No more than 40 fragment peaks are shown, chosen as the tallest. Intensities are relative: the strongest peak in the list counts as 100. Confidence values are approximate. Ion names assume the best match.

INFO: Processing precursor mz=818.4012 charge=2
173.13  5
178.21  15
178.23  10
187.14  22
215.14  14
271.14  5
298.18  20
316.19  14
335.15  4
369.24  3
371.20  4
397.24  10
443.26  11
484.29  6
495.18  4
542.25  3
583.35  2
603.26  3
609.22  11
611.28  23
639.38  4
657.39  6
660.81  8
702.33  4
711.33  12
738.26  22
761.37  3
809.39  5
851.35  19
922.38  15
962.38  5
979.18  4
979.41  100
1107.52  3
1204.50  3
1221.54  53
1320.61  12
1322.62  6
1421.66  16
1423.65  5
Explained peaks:
| m/z | ion |
|---|---|
| 335.15 | y2+ +C[+57.0215]R |
| 495.18 | y3+ +C[+57.0215] |
| 609.22 | y4+ +N |
| 738.26 | y5+ +E |
| 851.35 | y6+ +I |
| 922.38 | y7+ +A |
| 979.41 | y8+ +G |
| 1221.54 | y9+ +K[+114.0429] |
| 611.28 | y9++ |
| 1320.61 | y10+ +V |
| 660.81 | y10++ |
| 1421.66 | y11+ +T |
| 711.33 | y11++ |
| 215.14 | b2+ +TI |
| 316.19 | b3+ +T |
| 657.39 | b5+ +VK[+114.0429] |
| 962.38 | y8-NH3+ |
| 702.33 | y11-H2O++ |
| 298.18 | b3-H2O+ |
| 397.24 | b4-H2O+ |
| 639.38 | b5-H2O+ |
| 187.14 | a2+ |
| 809.39 | p-H2O++ |
| 371.20 | internal-K[+114.0429]GA |
| 443.26 | internal-TVK[+114.0429] |
| 484.29 | internal-K[+114.0429]GAI |
Top candidate: TITVK[+114.0429]GAIENC[+57.0215]C[+57.0215]R
Reliability: 0.99
Formula: C65H114N22O23S2
Calculated mass: 1634.7869 Da
Mass error: +0.6 ppm
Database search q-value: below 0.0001

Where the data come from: The sample originates from Homo sapiens. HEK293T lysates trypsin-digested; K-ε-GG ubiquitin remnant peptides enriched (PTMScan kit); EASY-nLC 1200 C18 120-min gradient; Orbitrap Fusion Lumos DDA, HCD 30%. Experimental condition: strain: HEK293T; material: cells; genotype: mysterin RZ finger mutant (H4509A) overexpression; extract: K-ε-GG ubiquitin remnant peptide enrichment. Proteolysis: trypsin. Instrument: Orbitrap Fusion Lumos (fragmentation by HCD).